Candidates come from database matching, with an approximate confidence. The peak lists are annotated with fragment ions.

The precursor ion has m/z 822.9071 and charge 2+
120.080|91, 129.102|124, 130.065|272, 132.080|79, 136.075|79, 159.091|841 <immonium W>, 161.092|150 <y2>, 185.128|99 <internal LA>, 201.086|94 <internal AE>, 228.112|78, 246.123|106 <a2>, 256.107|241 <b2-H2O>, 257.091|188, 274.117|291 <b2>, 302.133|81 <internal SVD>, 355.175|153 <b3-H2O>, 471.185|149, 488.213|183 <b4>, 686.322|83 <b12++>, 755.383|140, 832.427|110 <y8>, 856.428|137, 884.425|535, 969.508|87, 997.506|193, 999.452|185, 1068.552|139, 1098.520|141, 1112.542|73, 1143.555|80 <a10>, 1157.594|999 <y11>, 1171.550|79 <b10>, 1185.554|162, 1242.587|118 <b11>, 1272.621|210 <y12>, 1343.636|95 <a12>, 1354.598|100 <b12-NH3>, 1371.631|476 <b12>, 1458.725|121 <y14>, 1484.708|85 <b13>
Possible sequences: {"WSVDPLDRAMAELAA": 0.99}
Mods: none | Elemental formula: C72H113N19O23S | Theoretical neutral mass: 1643.7977 Da | Error: +1.2 ppm | Matched intensity: 63% | Neutral mass: 1643.800 Da | Residues whose order the peaks leave open: P5-D7, R8-M10

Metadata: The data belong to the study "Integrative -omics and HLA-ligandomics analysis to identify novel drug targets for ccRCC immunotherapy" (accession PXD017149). Origin (species): Homo sapiens. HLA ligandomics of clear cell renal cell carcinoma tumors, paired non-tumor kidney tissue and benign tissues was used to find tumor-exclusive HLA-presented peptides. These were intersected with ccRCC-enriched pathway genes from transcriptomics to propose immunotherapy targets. The sample: material: tumor tissue; clinical group: clear cell renal cell carcinoma; extract: HLA class II peptides (Tü39 and L243 immunoprecipitation). Digestion enzyme: none used. The mass spectrometer used was LTQ Orbitrap, with HCD as the fragmentation method.